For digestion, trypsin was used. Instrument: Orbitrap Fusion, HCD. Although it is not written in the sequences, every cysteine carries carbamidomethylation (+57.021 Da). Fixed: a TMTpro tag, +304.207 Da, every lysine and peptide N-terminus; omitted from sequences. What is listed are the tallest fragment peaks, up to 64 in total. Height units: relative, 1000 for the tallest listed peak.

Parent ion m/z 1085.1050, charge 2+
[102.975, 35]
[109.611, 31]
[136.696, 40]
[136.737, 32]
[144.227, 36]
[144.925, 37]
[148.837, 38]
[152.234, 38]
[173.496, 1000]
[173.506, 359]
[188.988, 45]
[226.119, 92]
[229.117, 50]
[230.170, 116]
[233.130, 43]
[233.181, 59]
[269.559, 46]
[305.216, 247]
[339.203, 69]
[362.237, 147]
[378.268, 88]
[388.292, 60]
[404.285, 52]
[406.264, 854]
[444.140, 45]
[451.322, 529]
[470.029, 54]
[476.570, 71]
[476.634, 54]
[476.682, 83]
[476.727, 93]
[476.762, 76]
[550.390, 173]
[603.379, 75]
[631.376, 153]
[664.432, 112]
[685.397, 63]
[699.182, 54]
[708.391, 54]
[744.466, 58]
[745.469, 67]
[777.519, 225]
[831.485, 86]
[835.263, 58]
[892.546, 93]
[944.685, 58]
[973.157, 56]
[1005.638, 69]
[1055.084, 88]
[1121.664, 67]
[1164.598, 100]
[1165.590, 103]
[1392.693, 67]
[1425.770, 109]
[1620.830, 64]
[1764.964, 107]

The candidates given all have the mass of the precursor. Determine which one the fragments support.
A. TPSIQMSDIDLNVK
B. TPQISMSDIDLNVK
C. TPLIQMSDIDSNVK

Selected: B, TPQISMSDIDLNVK. Count the b and y ions that match: 10 for A, 13 for B and 4 for C.

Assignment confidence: 0.99
What each peak is:
  451.322 y1
  550.390 y2
  664.432 y3
  777.519 y4
  892.546 y5
  1005.638 y6
  1425.770 y10
  406.264 b1
  631.376 b3
  744.466 b4
  831.485 b5
  1164.598 b8
  1392.693 b10
  378.268 a1
  603.379 a3
  226.119 PQ internal
  229.117 DI internal
  339.203 PQI internal
  305.216 whole tag